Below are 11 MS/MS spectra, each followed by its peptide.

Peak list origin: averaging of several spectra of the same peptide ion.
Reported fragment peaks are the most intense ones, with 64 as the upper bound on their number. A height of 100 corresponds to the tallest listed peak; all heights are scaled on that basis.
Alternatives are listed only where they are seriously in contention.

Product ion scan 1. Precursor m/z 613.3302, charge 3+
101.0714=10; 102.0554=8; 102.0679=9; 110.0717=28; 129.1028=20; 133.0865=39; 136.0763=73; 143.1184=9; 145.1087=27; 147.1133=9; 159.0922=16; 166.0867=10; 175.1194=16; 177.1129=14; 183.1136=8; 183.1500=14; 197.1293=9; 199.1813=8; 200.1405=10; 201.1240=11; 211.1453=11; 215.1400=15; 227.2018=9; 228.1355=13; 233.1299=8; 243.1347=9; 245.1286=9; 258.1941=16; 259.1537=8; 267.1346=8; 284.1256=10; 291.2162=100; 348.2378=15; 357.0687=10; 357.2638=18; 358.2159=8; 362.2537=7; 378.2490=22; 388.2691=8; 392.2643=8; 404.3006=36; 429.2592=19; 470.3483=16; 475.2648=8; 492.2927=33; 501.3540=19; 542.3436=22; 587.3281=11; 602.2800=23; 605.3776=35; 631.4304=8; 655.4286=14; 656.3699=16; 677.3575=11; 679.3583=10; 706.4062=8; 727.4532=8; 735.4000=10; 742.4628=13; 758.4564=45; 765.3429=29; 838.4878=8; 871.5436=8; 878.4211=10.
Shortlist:
1. (+144.10)-FYM(+15.99)YLQNILNSK(+144.10) (0.99)
Modifications: an iTRAQ 4-plex tag on the N-terminus, oxidation on M3 and an iTRAQ 4-plex tag on K12
Ions assigned: 101.07 Q immonium, 136.08 Y immonium, 145.11 intact tag, 291.22 y1, 378.25 y2, 475.26 y3-17, 492.29 y3, 602.28 b3, 605.38 y4, 765.34 b4, 878.42 b5

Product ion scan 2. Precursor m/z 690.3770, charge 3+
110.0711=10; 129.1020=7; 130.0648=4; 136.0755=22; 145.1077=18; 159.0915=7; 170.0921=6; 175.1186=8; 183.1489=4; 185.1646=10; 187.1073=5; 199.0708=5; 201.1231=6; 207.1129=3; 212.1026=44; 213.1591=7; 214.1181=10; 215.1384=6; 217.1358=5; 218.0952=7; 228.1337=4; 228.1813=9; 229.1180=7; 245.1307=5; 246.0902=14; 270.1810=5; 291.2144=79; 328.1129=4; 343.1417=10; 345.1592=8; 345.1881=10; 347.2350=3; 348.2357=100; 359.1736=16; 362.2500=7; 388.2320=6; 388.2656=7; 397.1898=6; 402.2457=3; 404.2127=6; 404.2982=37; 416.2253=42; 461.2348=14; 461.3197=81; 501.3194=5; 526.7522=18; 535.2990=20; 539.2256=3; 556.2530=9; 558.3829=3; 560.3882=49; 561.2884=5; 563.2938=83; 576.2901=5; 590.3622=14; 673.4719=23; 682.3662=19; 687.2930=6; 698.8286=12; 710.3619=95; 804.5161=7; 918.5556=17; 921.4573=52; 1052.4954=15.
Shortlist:
1. (+144.10)-AEAFFPNMVNMLVLGK(+144.10) (0.99)
Modifications: an iTRAQ 4-plex tag on the N-terminus and an iTRAQ 4-plex tag on K16
Ions assigned: 145.11 intact tag, 185.16 internal LV-28, 212.10 internal PN, 213.16 internal LV, 214.12 internal VN, 217.14 internal FP-28, 218.10 internal NM-28, 245.13 internal FP, 246.09 internal NM, 270.18 internal VLG, 291.21 y1, 343.14 internal PNM, 345.16 internal NMV, 345.19 b2, 348.24 y2, 359.17 internal FPN, 388.23 a3, 416.23 b3, 461.32 y3, 535.30 a4, 556.25 internal PNMVN, 560.39 y4, 563.29 b4, 673.47 y5, 682.37 a5, 687.29 internal PNMVNM, 710.36 b5, 804.52 y6, 918.56 y7, 921.46 b7, 1052.50 b8

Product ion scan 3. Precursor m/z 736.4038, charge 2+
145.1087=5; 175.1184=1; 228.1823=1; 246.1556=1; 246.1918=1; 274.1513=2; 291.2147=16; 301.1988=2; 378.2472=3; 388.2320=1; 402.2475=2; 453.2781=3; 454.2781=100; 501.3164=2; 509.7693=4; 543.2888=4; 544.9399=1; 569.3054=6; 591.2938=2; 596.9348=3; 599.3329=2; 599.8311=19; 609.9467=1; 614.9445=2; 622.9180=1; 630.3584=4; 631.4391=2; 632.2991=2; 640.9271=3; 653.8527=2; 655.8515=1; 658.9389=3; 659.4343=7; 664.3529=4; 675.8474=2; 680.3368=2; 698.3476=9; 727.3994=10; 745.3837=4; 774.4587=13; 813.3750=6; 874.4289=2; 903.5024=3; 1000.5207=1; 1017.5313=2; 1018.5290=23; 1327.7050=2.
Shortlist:
1. (+144.10)-ELK(+144.10)DEDYK(+144.10) (0.99)
Modifications: an iTRAQ 4-plex tag on the N-terminus, an iTRAQ 4-plex tag on K3 and an iTRAQ 4-plex tag on K8
Ions assigned: 145.11 intact tag, 246.16 a1, 274.15 b1, 291.21 y1, 388.23 internal K(+144.10)D, 454.28 y2, 501.32 internal LK(+144.10)D, 509.77 b6^2, 543.29 y6^2, 569.31 y3, 591.29 b7^2, 599.83 y7^2, 630.36 internal LK(+144.10)DE, 631.44 a3, 632.30 internal K(+144.10)DED, 659.43 b3, 680.34 y4-18, 698.35 y4, 727.40 precursor-18^2, 774.46 b4, 813.38 y5, 903.50 b5, 1000.52 b6-18, 1018.53 b6

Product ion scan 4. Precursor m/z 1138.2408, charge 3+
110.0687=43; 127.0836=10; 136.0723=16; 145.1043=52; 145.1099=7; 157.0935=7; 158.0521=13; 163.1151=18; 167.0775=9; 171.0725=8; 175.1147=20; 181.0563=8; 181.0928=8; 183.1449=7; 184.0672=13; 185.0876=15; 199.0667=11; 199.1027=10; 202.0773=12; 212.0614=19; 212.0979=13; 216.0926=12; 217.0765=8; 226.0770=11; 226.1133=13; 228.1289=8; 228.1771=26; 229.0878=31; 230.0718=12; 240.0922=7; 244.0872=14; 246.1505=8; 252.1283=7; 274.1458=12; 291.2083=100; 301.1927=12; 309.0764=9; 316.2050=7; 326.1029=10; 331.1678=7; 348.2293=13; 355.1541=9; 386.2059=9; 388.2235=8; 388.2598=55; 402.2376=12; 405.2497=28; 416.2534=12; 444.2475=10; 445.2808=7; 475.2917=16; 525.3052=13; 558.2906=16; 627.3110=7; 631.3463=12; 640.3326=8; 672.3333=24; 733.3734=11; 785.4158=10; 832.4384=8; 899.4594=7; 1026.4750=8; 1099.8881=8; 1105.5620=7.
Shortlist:
1. (+144.10)-EGLNNINGEK(+144.10)NDDNNS(+79.97)IVK(+144.10)VEESPK(+144.10) (0.99)
Modifications: an iTRAQ 4-plex tag on the N-terminus, an iTRAQ 4-plex tag on K10, phosphorylation on S16, an iTRAQ 4-plex tag on K19 and an iTRAQ 4-plex tag on K25
Ions assigned: 145.10 intact tag, 246.15 a1, 274.15 b1, 291.21 y1, 331.17 b2, 388.26 y2, 416.25 a3, 444.25 b3, 475.29 y3, 558.29 b4, 672.33 b5, 733.37 y5, 785.42 b6, 832.44 y6, 899.46 b7, 1105.56 precursor-98^3

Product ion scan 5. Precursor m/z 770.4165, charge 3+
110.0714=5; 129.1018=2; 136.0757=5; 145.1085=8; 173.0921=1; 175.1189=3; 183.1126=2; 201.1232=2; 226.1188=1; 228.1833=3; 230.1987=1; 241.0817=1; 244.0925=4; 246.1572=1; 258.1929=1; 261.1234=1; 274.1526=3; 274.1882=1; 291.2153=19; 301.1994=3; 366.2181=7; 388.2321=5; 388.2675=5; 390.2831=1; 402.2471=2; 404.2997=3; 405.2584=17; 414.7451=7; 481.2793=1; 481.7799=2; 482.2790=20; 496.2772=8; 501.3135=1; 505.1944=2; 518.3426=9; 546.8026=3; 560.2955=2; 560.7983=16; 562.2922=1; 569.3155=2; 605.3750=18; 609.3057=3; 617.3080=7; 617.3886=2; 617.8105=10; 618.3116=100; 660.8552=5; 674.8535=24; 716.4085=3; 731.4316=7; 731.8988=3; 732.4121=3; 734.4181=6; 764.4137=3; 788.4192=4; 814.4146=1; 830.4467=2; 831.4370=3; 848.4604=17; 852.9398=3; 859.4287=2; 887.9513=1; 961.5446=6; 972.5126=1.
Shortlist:
1. (+144.10)-EAK(+144.10)NPYEDLLNESINK(+144.10) (0.99)
Modifications: an iTRAQ 4-plex tag on the N-terminus, an iTRAQ 4-plex tag on K3 and an iTRAQ 4-plex tag on K16
Ions assigned: 136.08 Y immonium, 145.11 intact tag, 183.11 internal SI-18, 201.12 internal SI, 244.09 internal NE, 246.16 a1, 261.12 internal PY, 274.15 b1, 274.19 y1-17, 291.22 y1, 366.22 b4^2, 388.23 y2-17, 405.26 y2, 414.75 b5^2, 481.28 y7^2, 496.28 b6^2, 501.31 y3-17, 505.19 internal PYED, 518.34 y3, 560.80 b7^2, 605.38 y4, 609.31 b8-18^2, 617.39 b3, 618.31 b8^2, 674.85 b9^2, 716.41 y5-18, 731.43 b4, 734.42 y5, 764.41 precursor-18^3, 788.42 b11^2, 830.45 y6-18, 831.44 y6-17, 848.46 y6, 852.94 b12^2, 961.54 y7

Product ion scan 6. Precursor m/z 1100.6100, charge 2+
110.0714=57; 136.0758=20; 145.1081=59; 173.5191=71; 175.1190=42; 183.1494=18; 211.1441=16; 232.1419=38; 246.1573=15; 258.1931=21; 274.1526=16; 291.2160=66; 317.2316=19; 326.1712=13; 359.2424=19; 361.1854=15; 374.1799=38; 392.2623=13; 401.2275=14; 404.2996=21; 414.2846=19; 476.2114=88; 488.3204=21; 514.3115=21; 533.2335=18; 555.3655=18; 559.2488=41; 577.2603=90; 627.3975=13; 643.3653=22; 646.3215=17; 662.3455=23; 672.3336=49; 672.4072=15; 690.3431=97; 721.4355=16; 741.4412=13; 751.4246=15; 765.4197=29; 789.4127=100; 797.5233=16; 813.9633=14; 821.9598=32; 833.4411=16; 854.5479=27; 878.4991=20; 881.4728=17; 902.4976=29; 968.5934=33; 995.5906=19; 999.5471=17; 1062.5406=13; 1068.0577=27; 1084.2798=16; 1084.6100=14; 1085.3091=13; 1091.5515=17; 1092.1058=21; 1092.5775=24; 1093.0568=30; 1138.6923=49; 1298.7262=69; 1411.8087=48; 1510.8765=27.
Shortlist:
1. (+144.10)-ESDTIVLC(+57.02)GINGPIVTVIR (0.99)
Modifications: an iTRAQ 4-plex tag on the N-terminus and carbamidomethylation on C8
Ions assigned: 145.11 intact tag, 175.12 y1, 183.15 internal PI-28, 211.14 internal PI, 246.16 a1, 274.15 b1, 361.19 b2, 476.21 b3, 488.32 y4, 559.25 b4-18, 577.26 b4, 662.35 a5, 672.33 b5-18, 690.34 b5, 789.41 b6, 797.52 y7, 854.55 y8, 902.50 b7, 968.59 y9, 1092.11 precursor-17^2, 1138.69 y11, 1298.73 y12, 1411.81 y13, 1510.88 y14

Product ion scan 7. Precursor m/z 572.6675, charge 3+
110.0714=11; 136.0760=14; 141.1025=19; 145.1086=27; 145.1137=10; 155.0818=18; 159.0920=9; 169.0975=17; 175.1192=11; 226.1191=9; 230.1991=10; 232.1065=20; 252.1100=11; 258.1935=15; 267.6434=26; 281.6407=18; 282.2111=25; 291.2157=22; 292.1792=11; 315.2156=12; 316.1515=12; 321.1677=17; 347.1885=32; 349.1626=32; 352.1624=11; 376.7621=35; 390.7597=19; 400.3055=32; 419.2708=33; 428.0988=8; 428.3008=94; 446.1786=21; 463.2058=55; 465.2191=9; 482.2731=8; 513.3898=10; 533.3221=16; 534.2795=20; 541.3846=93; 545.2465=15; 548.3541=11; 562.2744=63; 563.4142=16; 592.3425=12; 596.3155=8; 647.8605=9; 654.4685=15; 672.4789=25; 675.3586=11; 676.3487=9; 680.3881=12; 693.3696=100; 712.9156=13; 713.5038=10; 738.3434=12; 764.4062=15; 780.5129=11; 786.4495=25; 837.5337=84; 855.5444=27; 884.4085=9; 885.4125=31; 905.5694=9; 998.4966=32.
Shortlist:
1. (+144.10)-FLQFMVQDK(+144.10)K(+144.10) (0.90)
Modifications: an iTRAQ 4-plex tag on the N-terminus, an iTRAQ 4-plex tag on K9 and an iTRAQ 4-plex tag on K10
Ions assigned: 145.11 intact tag, 282.21 y2^2, 291.22 y1, 292.18 b1, 533.32 b3, 563.41 y2, 592.34 y7^2, 647.86 y8-17^2, 680.39 b4, 712.92 y9^2, 905.57 y5

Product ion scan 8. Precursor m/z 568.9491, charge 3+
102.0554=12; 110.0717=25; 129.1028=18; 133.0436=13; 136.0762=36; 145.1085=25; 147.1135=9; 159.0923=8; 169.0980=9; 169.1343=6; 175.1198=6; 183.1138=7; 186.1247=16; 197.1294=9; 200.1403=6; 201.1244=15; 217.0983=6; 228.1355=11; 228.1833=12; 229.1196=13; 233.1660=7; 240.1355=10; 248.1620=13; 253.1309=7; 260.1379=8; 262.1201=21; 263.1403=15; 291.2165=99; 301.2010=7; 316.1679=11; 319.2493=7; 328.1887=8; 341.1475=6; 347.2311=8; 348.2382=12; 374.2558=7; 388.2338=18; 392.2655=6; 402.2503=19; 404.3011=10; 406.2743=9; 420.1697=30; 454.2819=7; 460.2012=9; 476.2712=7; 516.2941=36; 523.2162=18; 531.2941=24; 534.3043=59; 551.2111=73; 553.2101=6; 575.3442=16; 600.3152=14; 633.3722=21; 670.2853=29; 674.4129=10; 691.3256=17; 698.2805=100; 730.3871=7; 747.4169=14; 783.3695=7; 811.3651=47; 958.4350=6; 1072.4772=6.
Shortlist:
1. (+144.10)-DC(+57.02)MFLFNVENK(+144.10) (0.99)
Modifications: an iTRAQ 4-plex tag on the N-terminus, carbamidomethylation on C2 and an iTRAQ 4-plex tag on K11
Ions assigned: 102.06 E immonium, 133.04 C(cam) immonium, 145.11 intact tag, 201.12 internal VE-28, 229.12 internal VE, 260.14 b1, 262.12 internal FN, 291.22 y1, 388.23 y2-17, 420.17 b2, 516.29 y3-18, 523.22 a3, 534.30 y3, 551.21 b3, 633.37 y4, 670.29 a4, 698.28 b4, 730.39 y5-17, 747.42 y5, 783.37 a5, 811.37 b5, 958.44 b6, 1072.48 b7

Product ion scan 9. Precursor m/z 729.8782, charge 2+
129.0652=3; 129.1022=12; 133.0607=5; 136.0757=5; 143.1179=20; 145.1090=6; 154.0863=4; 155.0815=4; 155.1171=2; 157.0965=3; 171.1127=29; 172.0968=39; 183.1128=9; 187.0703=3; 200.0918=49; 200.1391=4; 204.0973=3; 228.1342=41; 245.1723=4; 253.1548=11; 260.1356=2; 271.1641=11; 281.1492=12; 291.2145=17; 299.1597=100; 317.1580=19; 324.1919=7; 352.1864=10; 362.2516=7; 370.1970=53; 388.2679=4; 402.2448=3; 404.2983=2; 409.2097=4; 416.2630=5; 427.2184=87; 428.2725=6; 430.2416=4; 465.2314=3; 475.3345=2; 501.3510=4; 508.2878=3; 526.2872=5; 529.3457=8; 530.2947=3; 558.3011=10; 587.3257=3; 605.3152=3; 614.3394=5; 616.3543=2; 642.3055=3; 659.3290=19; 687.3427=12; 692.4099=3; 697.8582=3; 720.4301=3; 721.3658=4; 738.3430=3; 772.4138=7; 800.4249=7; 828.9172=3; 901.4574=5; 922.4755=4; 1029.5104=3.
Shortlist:
1. (+144.10)-GDIQELPNIC(+57.02)R (0.90)
Modifications: an iTRAQ 4-plex tag on the N-terminus and carbamidomethylation on C10
Ions assigned: 145.11 intact tag, 317.16 b2, 402.24 a3, 430.24 b3, 558.30 b4, 642.31 y5-17, 659.33 y5, 687.34 b5, 721.37 precursor-17^2, 772.41 y6, 800.42 b6, 901.46 y7, 1029.51 y8

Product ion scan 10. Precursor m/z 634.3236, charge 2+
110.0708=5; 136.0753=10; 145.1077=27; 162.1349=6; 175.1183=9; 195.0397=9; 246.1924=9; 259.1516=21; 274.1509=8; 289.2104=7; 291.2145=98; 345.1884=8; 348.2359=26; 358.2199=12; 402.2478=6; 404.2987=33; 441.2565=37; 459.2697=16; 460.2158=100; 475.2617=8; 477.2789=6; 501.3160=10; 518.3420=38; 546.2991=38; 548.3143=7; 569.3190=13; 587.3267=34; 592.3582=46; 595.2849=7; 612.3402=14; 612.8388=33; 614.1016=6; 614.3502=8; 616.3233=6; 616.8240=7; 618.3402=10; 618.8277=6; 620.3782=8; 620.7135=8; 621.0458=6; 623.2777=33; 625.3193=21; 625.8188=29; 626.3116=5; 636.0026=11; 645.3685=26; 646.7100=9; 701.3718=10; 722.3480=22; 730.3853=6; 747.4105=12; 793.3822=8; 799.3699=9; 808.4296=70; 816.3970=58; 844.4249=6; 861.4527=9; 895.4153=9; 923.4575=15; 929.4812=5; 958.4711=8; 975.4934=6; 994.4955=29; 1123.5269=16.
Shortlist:
1. (+144.10)-EADYVAQATR (0.99)
Modifications: an iTRAQ 4-plex tag on the N-terminus
Ions assigned: 136.08 Y immonium, 145.11 intact tag, 175.12 y1, 274.15 b1, 345.19 b2, 460.22 b3, 475.26 y4, 546.30 y5, 595.28 a4, 623.28 b4, 625.32 precursor-18^2, 625.82 precursor-18^2 iso1, 626.31 precursor-18^2 iso2, 645.37 y6, 722.35 b5, 793.38 b6, 808.43 y7, 923.46 y8, 994.50 y9

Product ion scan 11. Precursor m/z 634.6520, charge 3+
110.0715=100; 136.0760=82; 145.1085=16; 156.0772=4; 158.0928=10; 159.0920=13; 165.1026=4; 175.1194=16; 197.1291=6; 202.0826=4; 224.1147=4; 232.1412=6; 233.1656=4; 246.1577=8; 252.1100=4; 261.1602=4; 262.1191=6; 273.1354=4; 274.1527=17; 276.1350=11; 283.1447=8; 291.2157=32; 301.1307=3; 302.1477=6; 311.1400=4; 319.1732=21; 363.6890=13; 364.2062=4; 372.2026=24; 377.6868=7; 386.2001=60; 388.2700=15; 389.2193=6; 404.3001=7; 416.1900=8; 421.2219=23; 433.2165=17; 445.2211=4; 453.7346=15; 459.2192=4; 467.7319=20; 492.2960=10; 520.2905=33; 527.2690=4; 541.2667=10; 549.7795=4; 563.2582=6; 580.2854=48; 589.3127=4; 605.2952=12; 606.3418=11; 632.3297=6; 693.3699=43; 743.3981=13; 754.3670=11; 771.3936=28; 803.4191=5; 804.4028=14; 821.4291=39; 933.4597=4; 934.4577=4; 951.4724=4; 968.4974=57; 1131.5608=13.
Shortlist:
1. (+144.10)-EFVNHYFQLFNSGR (0.99)
Modifications: an iTRAQ 4-plex tag on the N-terminus
Ions assigned: 110.07 H immonium, 136.08 Y immonium, 145.11 intact tag, 158.09 y1-17, 175.12 y1, 202.08 internal NS, 224.11 internal NH-28, 232.14 y2, 233.17 internal LF-28, 246.16 a1, 252.11 internal NH, 261.16 internal LF, 262.12 internal FN, 273.14 internal HY-28, 274.15 b1, 276.14 internal FQ, 283.14 internal YF-28, 301.13 internal HY, 302.15 y3-17, 311.14 internal YF, 319.17 y3, 377.69 b5-17^2, 386.20 b5^2, 389.22 internal FQL, 416.19 y4-17, 421.22 b2, 433.22 y4, 459.22 b6-17^2, 467.73 b6^2, 492.30 a3, 520.29 b3, 541.27 b7^2, 563.26 y5-17, 580.29 y5, 605.30 b8^2, 693.37 y6, 743.40 a5, 754.37 b5-17, 771.39 b5, 803.42 y7-18, 804.40 y7-17, 821.43 y7, 934.46 b6, 951.47 y8-17, 968.50 y8, 1131.56 y9

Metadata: organism=Plasmodium falciparum. Fragmentation = HCD.